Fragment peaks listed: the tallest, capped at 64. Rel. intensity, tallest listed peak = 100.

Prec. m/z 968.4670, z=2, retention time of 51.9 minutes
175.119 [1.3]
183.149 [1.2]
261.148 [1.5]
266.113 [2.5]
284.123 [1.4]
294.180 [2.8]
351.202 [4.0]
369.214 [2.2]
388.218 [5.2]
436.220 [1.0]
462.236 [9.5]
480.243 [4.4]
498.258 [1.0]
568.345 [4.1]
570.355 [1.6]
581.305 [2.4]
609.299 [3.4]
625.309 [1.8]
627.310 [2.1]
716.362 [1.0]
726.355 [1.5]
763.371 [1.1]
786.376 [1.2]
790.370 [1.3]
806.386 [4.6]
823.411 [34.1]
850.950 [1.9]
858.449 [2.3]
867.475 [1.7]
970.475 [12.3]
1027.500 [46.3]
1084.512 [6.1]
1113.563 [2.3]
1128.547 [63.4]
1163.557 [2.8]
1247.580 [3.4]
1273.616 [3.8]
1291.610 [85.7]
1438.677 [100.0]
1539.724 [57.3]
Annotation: 175.12 y1 +R, 625.31 y4 +YC(pam)I, 726.36 y5 +T, 823.41 y6 +P, 970.48 y7 +F, 1027.50 y8 +G, 1128.55 y9 +T, 1291.61 y10 +Y, 1438.68 y11 +F, 1539.72 y12 +T, 284.12 b3 +EGP, 498.26 b5 +LT, 806.39 y6-NH3, 266.11 b3-H2O, 480.24 b5-H2O, 627.31 b6-H2O, 790.37 b7-H2O, 369.21 internal GPLT
Call: EGPLTFYTGFPTYC(pam)IR
Reliability: 0.70
Next best: other - 0.30
Observed mass: 1934.919 Da

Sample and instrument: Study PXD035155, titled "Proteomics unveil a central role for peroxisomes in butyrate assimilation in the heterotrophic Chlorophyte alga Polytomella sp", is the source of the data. Species of origin: Polytomella sp. SAG 198.80. Sample details: strain: SAG 198.80; material: cells; medium: HBP medium with butyrate (1 gC/L); time: exponential growth phase. Peptides were produced with trypsin as the protease. Spectrometer: Q Exactive HF.